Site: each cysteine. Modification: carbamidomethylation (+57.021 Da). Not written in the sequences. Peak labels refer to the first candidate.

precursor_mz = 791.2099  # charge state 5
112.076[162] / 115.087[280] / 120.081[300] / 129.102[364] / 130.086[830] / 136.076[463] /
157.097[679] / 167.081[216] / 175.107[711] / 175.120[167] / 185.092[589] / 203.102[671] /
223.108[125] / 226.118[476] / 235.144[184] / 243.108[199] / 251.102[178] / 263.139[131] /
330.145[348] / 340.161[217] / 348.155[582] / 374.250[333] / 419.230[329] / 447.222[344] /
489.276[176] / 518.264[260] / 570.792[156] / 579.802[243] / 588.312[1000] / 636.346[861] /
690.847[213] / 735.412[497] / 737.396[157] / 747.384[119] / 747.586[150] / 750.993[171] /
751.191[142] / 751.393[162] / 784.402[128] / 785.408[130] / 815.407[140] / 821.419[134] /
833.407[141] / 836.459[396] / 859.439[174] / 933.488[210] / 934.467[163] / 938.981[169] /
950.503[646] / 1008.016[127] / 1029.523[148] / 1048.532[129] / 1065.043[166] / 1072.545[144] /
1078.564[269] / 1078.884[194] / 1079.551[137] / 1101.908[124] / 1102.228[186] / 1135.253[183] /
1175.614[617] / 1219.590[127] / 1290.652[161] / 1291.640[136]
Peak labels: {"y10++": 588.312, "y5+": 636.346, "a2+": 175.107, "b2+": 203.102, "y8+": 950.503, "y10+": 1175.614, "b2-H2O+": 185.092, "internal-PSY": 348.155, "y6+": 735.412, "internal-PQ": 226.118, "Y immonium": 136.076, "y7+": 836.459, "internal-PSY-H2O": 330.145, "internal-PSYV": 447.222, "y3+": 374.250, "internal-VAFT": 419.230, "F immonium": 120.081, "y9+": 1078.564, "internal-PSYVA": 518.264, "y10-NH3++": 579.802, "internal-NPQ": 340.161, "y8-NH3+": 933.488, "internal-NQ": 243.108, "internal-YV-CO": 235.144, "internal-SY": 251.102, "y4+": 489.276, "y1+": 175.120, "b17++": 934.467, "y13++": 737.396, "internal-YV": 263.139, "internal-SY-CO": 223.108, "y30+++": 1101.908}
Interpretation: TTPSYVAFTDTERLIGDAAKNQVALNPQNTVFDAKR (confidence 90%)
Modifications: none
Molecular formula: C173H275N49O57
Calculated monoisotopic mass: 3951.0126 Da
Precursor mass error: +0.1 ppm
Intensity explained: 65%
Backbone bonds with an ion: 13 of 35
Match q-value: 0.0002
Species: Homo sapiens
Precursor neutral mass: 3951.013 Da
Residues whose order the peaks leave open: P3-V6, A7-D17, A18-V23, A24-N26, A34-K35

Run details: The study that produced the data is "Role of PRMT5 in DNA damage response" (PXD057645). The sample is from Homo sapiens. Sample conditions: treatment: untreated. Enzyme: trypsin. The measurements used Orbitrap Exploris 240 as the mass spectrometer and HCD for fragmentation.